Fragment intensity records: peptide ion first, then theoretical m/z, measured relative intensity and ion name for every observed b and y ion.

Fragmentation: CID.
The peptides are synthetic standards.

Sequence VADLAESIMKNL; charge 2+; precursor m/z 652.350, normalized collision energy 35
246.145	15 y2
286.140	4 b3
374.240	11 y3
399.224	4 b4
470.261	9 b5
505.280	22 y4
509.784	4 y9++
529.781	28 b10++
567.297	4 y10++
586.803	100 b11++
599.304	35 b6
602.816	11 y11++
618.364	6 y5
686.336	2 b7
705.396	9 y6
799.420	13 b8
834.439	6 y7
905.476	7 y8
930.460	19 b9
1058.555	46 b10
1133.587	2 y10
1172.598	9 b11

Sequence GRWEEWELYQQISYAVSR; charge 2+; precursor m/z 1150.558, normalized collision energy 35
400.209	4 b3
432.257	8 y4
526.280	3 y9++
529.252	31 b4
595.320	11 y5
607.812	3 y10++
625.285	4 b9++
658.294	51 b5
664.354	4 y11++
682.352	31 y6
689.315	6 b10++
753.344	3 b11++
795.436	23 y7
809.886	8 b12++
821.915	3 y13++
844.374	21 b6
853.402	4 b13++
886.436	8 y14++
923.495	30 y8
934.934	3 b14++
950.957	6 y15++
970.452	7 b15++
973.416	77 b7
1043.997	14 y16++
1051.553	48 y9
1063.503	8 b17++
1086.500	97 b8
1122.048	20 y17++
1214.616	68 y10
1249.564	27 b9
1327.700	100 y11
1377.622	25 b10
1456.743	39 y12
1505.681	28 b11
1618.765	23 b12
1642.822	92 y13
1705.797	13 b13
1771.865	46 y14
1868.860	10 b14
1900.908	11 y15
1939.897	7 b15

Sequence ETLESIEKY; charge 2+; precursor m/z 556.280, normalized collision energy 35
182.081	84 y1
231.098	14 b2
310.176	61 y2
344.182	5 b3
384.692	2 y6++
439.219	55 y3
441.234	20 y7++
465.743	71 b8++
473.224	9 b4
491.758	7 y8++
639.335	89 y5
673.340	9 b6
768.377	39 y6
802.383	29 b7
881.461	38 y7
930.478	100 b8